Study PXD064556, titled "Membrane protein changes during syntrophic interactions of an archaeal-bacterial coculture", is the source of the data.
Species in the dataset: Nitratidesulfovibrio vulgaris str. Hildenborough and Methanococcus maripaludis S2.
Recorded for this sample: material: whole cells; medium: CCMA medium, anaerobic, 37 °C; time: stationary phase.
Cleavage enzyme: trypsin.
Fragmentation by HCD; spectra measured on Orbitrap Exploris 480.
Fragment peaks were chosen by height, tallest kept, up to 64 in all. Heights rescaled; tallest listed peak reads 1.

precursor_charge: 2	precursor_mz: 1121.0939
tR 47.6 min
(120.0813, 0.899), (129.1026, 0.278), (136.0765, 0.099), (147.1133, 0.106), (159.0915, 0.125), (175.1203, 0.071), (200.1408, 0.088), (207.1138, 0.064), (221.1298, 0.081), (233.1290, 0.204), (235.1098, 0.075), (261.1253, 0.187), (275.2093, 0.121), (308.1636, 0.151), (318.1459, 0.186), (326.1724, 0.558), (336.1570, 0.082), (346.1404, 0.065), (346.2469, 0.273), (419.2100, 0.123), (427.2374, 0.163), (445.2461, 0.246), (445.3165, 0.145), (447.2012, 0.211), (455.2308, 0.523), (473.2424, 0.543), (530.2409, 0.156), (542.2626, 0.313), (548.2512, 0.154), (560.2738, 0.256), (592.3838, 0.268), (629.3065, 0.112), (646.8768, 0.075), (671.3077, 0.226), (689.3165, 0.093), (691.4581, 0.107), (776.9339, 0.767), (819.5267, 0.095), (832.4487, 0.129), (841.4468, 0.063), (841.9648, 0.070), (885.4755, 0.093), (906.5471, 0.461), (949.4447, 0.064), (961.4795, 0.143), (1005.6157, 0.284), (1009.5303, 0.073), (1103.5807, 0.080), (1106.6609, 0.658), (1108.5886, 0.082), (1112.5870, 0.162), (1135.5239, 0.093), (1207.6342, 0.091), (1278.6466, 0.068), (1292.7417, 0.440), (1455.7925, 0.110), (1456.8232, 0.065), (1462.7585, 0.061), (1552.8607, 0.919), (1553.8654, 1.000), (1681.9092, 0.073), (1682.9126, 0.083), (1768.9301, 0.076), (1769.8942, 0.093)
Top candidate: [Gln->pyro-Glu]-QITFSEPYWTVSQVFVAKK [confident, 99%]
Molecular formula: C108H157N23O29 | Calculated monoisotopic mass: 2240.1518 Da | Precursor error: +9.6 ppm | Share of listed intensity explained: 86% | Bonds covered: 15 of 18 | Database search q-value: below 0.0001 | Protein match: Amino acid ABC transporter, periplasmic amino acid-binding protein (DVU_0386, Q72F29) | Position in protein: 102-120 | Organism: Nitratidesulfovibrio vulgaris | Observed mass: 2240.173 Da | Stretches of unproven order: Q1-T3, S12-Q13
Assignments:
(120.0813, 0.899) = Imm-F, (129.1026, 0.278) = y1-H2O, (136.0765, 0.099) = Imm-Y, (147.1133, 0.106) = y1, (159.0915, 0.125) = Imm-W, (175.1203, 0.071) = ?, (200.1408, 0.088) = int AK, (207.1138, 0.064) = b2-H2O, (221.1298, 0.081) = ?, (233.1290, 0.204) = int PY-CO, (235.1098, 0.075) = int FS, (261.1253, 0.187) = int PY, (275.2093, 0.121) = y2, (308.1636, 0.151) = b3-H2O, (318.1459, 0.186) = int TFS-H2O, (326.1724, 0.558) = b3, (336.1570, 0.082) = int TFS, (346.1404, 0.065) = ?, (346.2469, 0.273) = y3, (419.2100, 0.123) = ?, (427.2374, 0.163) = ?, (445.2461, 0.246) = a4, (445.3165, 0.145) = y4, (447.2012, 0.211) = ?, (455.2308, 0.523) = b4-H2O, (473.2424, 0.543) = b4, (530.2409, 0.156) = ?, (542.2626, 0.313) = b5-H2O, (548.2512, 0.154) = int PYWT, (560.2738, 0.256) = b5, (592.3838, 0.268) = y5, (629.3065, 0.112) = ?, (646.8768, 0.075) = y11²⁺, (671.3077, 0.226) = b6-H2O, (689.3165, 0.093) = b6, (691.4581, 0.107) = y6, (776.9339, 0.767) = y13²⁺, (819.5267, 0.095) = ?, (832.4487, 0.129) = y14-H2O²⁺, (841.4468, 0.063) = y14²⁺, (841.9648, 0.070) = ?, (885.4755, 0.093) = ?, (906.5471, 0.461) = y8, (949.4447, 0.064) = b8, (961.4795, 0.143) = ?, (1005.6157, 0.284) = y9, (1009.5303, 0.073) = ?, (1103.5807, 0.080) = ?, (1106.6609, 0.658) = y10, (1108.5886, 0.082) = ?, (1112.5870, 0.162) = p-NH3²⁺, (1135.5239, 0.093) = b9, (1207.6342, 0.091) = ?, (1278.6466, 0.068) = ?, (1292.7417, 0.440) = y11, (1455.7925, 0.110) = y12, (1456.8232, 0.065) = ?, (1462.7585, 0.061) = ?, (1552.8607, 0.919) = y13, (1553.8654, 1.000) = y13 M+1, (1681.9092, 0.073) = y14, (1682.9126, 0.083) = y14 M+1, (1768.9301, 0.076) = y15, (1769.8942, 0.093) = ?